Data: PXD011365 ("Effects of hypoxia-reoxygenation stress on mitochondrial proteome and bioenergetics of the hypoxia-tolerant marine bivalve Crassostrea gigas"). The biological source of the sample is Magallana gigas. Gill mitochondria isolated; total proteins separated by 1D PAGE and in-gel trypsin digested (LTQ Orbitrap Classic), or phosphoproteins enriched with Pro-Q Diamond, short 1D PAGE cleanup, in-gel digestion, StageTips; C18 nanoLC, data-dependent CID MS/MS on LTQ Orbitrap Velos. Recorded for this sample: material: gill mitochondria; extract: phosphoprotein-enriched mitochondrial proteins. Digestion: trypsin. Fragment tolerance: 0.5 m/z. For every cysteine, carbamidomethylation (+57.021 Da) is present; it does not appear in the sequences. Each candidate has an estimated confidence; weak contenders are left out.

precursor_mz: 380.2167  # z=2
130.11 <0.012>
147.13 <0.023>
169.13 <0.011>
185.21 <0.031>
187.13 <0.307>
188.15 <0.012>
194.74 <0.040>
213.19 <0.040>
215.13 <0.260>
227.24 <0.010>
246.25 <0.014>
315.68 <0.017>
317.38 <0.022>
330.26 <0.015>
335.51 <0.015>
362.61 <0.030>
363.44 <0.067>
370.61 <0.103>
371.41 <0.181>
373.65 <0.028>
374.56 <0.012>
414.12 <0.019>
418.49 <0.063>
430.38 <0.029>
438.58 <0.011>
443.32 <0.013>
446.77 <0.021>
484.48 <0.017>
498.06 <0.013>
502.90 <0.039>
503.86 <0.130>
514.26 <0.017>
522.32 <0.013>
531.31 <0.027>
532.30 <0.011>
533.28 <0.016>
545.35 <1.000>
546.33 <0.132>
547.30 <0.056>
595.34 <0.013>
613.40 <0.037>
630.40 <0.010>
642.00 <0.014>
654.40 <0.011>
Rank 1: DVDLAVK 0.98
PTMs: none
Calculated monoisotopic mass: 758.4174 Da
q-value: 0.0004
Annotated peaks: 147.13: y1; 317.38: y3; 430.38: y4; 545.35: y5; 215.13: b2; 613.40: b6; 187.13: a2; 371.41: p-H2O++; 546.33: y5 isotope